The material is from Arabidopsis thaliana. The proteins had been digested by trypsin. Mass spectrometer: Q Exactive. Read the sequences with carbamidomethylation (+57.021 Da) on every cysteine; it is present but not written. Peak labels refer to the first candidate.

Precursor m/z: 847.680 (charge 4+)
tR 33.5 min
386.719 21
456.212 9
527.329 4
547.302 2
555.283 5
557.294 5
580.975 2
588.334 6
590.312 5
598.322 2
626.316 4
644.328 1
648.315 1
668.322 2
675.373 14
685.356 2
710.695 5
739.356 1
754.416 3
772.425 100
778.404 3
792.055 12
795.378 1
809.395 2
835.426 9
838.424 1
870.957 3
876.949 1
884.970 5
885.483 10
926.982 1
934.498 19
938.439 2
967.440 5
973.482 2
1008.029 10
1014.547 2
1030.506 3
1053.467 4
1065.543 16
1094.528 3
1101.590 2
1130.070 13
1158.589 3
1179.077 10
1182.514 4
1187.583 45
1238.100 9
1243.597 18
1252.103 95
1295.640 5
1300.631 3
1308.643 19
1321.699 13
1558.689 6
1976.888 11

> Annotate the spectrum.
588.334: y6 | 675.373: y7 | 772.425: y8 | 386.719: y8++ | 1014.547: y10 | 527.329: b5 | 1101.590: b10 | 1321.699: b12 | 778.404: b14++ | 835.426: b15++ | 557.294: b15+++ | 884.970: b16++ | 590.312: b16+++ | 934.498: b17++ | 1008.029: b18++ | 1065.543: b19++ | 710.695: b19+++ | 1130.070: b20++ | 1187.583: b21++ | 792.055: b21+++ | 1252.103: b22++ | 1308.643: b23++ | 754.416: y8-H2O | 1179.077: b21-NH3++ | 1243.597: b22-NH3++ | 456.212: internal-PSGVD | 547.302: internal-PHNVV | 555.283: internal-PSGVDV

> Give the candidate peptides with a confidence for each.
GEKIVFKNNAGYPHNVVFDEDEIPSGVDVAK
Probability: 99%
Also possible: none in contention

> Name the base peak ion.
m/z 772.425 is identified as y8, representing the last 8 residues (PSGVDVAK), charge 1+.